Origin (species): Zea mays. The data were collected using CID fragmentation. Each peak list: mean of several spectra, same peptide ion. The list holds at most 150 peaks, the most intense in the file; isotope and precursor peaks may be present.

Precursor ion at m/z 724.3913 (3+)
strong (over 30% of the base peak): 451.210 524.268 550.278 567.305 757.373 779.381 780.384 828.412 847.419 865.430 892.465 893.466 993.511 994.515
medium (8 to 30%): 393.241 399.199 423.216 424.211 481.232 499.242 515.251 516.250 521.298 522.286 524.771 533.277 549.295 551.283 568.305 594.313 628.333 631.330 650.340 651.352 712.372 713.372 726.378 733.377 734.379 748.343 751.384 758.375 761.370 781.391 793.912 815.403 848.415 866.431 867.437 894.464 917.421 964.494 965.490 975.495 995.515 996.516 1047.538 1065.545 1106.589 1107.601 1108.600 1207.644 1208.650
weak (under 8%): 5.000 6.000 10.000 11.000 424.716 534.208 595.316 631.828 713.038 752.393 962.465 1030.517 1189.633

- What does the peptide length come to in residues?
  It has 19 residues.

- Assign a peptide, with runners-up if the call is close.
    QPIEVPSNVTLTLEEQFVK (confident, 99%)

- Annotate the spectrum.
  393.241 [y3], 521.298 [y4], 650.340 [y5], 779.381 [y6], 892.465 [y7], 993.511 [y8], 1106.589 [y9], 1207.644 [y10], 567.305 [b5], 751.384 [b7], 865.430 [b8], 964.494 [b9], 1065.545 [b10], 761.370 [y6-H2O], 975.495 [y8-H2O], 1189.633 [y10-H2O], 793.912 [y14-H2O++], 451.210 [b4-NH3], 549.295 [b5-H2O], 550.278 [b5-NH3], 733.377 [b7-H2O], 847.419 [b8-H2O], 1047.538 [b10-H2O], 499.242 [int. PSNVT], 534.208 [int. EEQF], 551.283 [b5-NH3 13C], 568.305 [b5 13C], 651.352 [y5 13C], 752.393 [b7 13C], 780.384 [y6 13C], 781.391 [y6 13C2], 848.415 [b8-H2O 13C], 866.431 [b8 13C], 867.437 [b8 13C2], 893.466 [y7 13C], 894.464 [y7 13C2], 965.490 [b9 13C], 994.515 [y8 13C], 995.515 [y8 13C2], 996.516 [y8 13C3], 1107.601 [y9 13C], 1108.600 [y9 13C2], 1208.650 [y10 13C]

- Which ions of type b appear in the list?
  b5, b7, b8, b9 and b10.

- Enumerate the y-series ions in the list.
  y3, y4, y5, y6, y7, y8, y9 and y10.

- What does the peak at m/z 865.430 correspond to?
  m/z 865.430 is identified as b8, representing the first 8 residues (QPIEVPSN), charge 1+.